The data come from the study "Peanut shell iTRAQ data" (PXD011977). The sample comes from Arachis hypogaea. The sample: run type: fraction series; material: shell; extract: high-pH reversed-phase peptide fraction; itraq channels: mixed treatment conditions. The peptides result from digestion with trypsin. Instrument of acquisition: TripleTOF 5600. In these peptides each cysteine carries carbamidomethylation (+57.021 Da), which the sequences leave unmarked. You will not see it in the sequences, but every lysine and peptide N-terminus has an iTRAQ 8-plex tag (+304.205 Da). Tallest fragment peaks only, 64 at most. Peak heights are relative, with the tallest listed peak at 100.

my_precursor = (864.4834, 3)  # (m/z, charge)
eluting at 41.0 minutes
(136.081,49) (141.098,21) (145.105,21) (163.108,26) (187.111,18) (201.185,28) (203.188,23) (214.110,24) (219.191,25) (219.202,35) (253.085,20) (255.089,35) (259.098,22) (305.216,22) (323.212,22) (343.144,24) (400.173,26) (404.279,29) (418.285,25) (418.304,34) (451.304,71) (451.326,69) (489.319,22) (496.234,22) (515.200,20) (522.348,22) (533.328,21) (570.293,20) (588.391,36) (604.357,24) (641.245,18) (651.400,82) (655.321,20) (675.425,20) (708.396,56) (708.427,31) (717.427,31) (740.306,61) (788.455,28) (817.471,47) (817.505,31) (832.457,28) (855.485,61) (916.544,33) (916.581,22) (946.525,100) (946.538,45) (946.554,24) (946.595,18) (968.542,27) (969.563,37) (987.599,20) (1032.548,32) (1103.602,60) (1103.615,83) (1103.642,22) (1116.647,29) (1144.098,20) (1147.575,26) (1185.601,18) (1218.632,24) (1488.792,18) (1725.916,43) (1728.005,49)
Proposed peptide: LAVSAAVAESVADPFAHEAK
Confidence: 99%
Molecular formula: C102[13C]14H187N29[15N]2O35
Precursor error: +2.6 ppm
Explained intensity: 24%
Bond coverage: 13 of 19
Peaks accounted for: b1 (418.304) | y1 (451.326) | y2 (522.348) | b3 (588.391) | y3 (651.400) | b4 (675.425) | y4 (788.455) | b6 (817.505) | b7 (916.581) | b8 (987.599) | y7 (1103.615) | b9 (1116.647) | y8 (1218.632) | b13 (1488.792)